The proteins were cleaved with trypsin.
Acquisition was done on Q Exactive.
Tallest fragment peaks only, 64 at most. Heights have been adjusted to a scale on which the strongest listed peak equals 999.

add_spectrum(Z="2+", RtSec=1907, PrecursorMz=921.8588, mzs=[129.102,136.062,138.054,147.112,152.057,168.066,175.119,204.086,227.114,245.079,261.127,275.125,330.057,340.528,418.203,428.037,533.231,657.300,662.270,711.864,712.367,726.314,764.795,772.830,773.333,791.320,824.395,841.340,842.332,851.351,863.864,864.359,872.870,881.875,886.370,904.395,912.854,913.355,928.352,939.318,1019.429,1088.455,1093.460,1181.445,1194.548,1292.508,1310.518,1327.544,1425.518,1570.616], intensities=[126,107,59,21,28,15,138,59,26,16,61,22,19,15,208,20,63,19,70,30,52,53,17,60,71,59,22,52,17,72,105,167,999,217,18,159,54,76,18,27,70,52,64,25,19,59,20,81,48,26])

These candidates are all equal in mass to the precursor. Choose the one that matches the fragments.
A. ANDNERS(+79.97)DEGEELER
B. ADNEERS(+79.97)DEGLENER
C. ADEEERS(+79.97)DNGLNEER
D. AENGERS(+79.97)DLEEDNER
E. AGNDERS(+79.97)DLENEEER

AENGERS(+79.97)DLEEDNER, option D. The counts of b and y ions that match are 1 for A, 3 for B, 1 for C, 12 for D and 1 for E.

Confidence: 99%
Peak assignments:
- y1+, 175.119
- int(ED), 245.079
- y3+, 418.203
- y4+, 533.231
- b6+, 657.300
- y5+, 662.270
- b7-H3PO4+, 726.314
- y12++, 764.795
- y13-H3PO4++, 772.830
- y13-H3PO4++ isotope, 773.333
- y6+, 791.320
- b8-H3PO4+, 841.340
- prec-H3PO4++, 872.870
- y7+, 904.395
- prec-H2O++, 912.854
- prec-NH3++, 913.355
- b8+, 939.318
- y8+, 1019.429
- y9-H3PO4+, 1088.455
- b10+, 1181.445
- b12-H3PO4+, 1327.544
- b12+, 1425.518
- b14-H3PO4+, 1570.616